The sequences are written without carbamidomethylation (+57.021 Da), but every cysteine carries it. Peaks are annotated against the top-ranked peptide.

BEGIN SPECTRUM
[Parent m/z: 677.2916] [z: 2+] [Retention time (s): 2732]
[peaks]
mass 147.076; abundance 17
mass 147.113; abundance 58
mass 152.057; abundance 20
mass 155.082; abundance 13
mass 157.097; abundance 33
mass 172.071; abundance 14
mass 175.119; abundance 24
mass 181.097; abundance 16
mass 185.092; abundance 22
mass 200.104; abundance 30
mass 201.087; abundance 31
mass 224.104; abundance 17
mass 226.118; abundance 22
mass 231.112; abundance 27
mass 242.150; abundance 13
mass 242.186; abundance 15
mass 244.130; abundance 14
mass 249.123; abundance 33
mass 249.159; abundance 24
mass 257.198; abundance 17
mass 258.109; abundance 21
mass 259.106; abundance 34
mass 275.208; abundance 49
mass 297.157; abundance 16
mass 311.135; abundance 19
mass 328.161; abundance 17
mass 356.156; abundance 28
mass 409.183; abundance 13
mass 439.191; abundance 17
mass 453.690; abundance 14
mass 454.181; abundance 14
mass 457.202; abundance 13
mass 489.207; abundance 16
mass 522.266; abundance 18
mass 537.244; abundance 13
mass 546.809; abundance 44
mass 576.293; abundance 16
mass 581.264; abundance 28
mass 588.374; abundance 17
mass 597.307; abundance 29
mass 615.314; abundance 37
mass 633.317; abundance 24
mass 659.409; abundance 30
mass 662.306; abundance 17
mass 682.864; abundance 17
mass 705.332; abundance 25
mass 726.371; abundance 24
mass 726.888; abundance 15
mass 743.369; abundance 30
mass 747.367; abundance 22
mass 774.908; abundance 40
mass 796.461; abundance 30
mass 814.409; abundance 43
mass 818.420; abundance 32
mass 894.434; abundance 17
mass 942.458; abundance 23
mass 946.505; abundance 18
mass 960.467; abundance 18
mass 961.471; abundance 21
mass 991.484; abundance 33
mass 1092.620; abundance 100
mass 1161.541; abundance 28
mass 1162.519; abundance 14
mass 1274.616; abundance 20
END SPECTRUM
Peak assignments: 175.119 y1, 633.317 y5, 747.367 y7, 894.434 y8, 991.484 y9, 615.314 y5-H2O
Match: SDCPFGGEVTER
Confidence: good, 90%
Modified residues: only the fixed ones
Formula: C55H84N16O22S
Explained intensity: 10%
Cleavages seen: 5 of 11
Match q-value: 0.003
Protein match: 3-oxoacyl-(Acyl-carrier-protein) synthase II (Rmet_4389, Q1LF22)
Organism: Cupriavidus metallidurans
Precursor neutral mass: 1352.569 Da
Order not fixed by the main ion series: S1-C3, E8-E11

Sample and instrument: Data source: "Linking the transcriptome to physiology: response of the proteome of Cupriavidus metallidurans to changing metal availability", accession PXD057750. Taxon: Cupriavidus metallidurans CH34. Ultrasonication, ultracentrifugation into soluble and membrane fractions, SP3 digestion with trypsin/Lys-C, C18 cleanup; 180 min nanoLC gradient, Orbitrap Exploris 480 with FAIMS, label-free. Recorded for this sample: medium: Tris-buffered mineral salt medium with sodium gluconate. enzyme=trypsin. Spectra were recorded on Orbitrap Exploris 480 using HCD fragmentation.